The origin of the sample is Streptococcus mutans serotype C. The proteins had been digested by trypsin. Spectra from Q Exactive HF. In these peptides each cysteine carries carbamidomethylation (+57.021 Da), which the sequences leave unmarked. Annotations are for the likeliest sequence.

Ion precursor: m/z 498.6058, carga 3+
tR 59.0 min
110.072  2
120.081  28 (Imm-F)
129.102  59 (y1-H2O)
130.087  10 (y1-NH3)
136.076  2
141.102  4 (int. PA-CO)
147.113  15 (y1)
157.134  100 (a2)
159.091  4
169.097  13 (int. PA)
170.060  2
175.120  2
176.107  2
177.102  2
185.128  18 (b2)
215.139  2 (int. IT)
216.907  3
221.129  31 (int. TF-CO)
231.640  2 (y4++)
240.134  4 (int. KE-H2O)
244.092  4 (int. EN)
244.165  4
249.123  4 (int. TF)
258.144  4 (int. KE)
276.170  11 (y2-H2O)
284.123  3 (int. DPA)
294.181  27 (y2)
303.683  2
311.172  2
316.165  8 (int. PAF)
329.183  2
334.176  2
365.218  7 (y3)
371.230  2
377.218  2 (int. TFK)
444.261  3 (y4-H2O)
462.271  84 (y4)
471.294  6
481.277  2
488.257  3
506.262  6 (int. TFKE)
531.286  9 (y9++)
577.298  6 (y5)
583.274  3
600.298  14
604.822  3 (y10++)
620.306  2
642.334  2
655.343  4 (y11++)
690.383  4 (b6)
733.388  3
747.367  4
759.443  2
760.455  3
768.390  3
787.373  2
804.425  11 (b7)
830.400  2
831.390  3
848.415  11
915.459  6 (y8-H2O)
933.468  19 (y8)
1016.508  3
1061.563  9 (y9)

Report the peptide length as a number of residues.
It has 13 residues.

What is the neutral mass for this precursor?
1492.796 Da, the result of (m/z minus 1.00728) times 3.

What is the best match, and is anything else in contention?
AITFKENLDPAFK - firm

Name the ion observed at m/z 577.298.
You are looking at y5 at m/z 577.298, which corresponds to the last 5 residues (DPAFK), charge 1+.

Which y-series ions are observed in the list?
y1, y2, y3, y4, y5, y8, y9, y10 and y11.

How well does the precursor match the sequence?
The computed m/z is 498.6048; the error is therefore +2.0 ppm.

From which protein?
Serine hydroxymethyltransferase (glyA, Q8DU67), residues 272 to 284.